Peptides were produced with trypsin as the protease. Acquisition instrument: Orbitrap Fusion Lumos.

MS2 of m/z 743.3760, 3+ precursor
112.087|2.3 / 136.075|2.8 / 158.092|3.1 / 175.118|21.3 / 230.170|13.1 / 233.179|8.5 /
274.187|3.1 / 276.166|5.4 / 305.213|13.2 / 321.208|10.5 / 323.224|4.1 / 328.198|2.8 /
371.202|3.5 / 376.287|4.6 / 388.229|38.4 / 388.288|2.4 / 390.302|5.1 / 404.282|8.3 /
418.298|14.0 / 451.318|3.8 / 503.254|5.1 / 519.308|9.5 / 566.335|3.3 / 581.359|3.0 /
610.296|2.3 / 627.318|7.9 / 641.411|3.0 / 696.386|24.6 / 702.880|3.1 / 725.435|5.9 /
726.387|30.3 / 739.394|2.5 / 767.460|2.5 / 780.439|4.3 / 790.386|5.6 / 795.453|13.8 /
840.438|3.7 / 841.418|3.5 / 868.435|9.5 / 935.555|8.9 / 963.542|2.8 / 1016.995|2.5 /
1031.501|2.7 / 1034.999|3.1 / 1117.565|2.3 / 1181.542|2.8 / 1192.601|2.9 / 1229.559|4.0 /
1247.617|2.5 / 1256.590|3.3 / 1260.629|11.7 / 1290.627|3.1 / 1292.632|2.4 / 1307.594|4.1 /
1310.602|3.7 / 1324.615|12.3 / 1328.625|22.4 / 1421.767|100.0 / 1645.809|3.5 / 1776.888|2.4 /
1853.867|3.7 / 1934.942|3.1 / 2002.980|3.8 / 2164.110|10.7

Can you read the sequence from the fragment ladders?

The precursor m/z of 743.3760 at charge 3+ translates to a neutral mass of 2227.106 Da.

y series read C-terminus first; origin at water plus a proton (19.018):
y1 175.118: +156.100 = R
y2 274.187: +99.069 = V
y3 388.229: +114.042 = N
y4 503.254: +115.025 = perhaps D
y5 935.555: +432.301 = K(+304.21)
Delta (MH+ - last y): 1292.56 = an open gap

Series: b; read from: N-terminus; start: a proton (1.007):
b1 404.282: +403.275 = V with the terminal +304.21
b2 519.308: +115.026 = D
b4 739.394: +220.086 = a gap that fits G + Y (order open)
b5 868.435: +129.041 = E
b6 1031.501: +163.066 = Y

Joining the ladders at b 1031.501 and y 935.555: 262.06 = a gap that fits D + M(+15.99), or M + M (order open)

That gives [TMTpro]-VD[gap 220.086]EY[gap 262.06]K[TMTpro][gap 115.025]NVR; these steps do not settle the rest.

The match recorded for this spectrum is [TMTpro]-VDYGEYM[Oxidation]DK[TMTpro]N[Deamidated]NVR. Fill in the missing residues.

- YG: calculated 220.085, observed 220.086
- M[Oxidation]D: calculated 262.062, observed 262.06
- N[Deamidated]: calculated 115.027, observed 115.025
Peptide mass: 2227.108 Da (calculated).

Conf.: 99%
What each peak is: imm. R-NH3 = 112.09, imm. Y = 136.08, y1-NH3 = 158.09, y1 = 175.12, y2 = 274.19, tag ion = 305.21, y3-NH3 = 371.20, a1 = 376.29, y3 = 388.23, b1 = 404.28, y4 = 503.25, b2 = 519.31, b4 = 739.39, a5 = 840.44, b5 = 868.44, y5 = 935.56, b6 = 1031.50, b8-CH4SO = 1229.56, y11-CH4SO = 1645.81, b10-CH4SO = 1776.89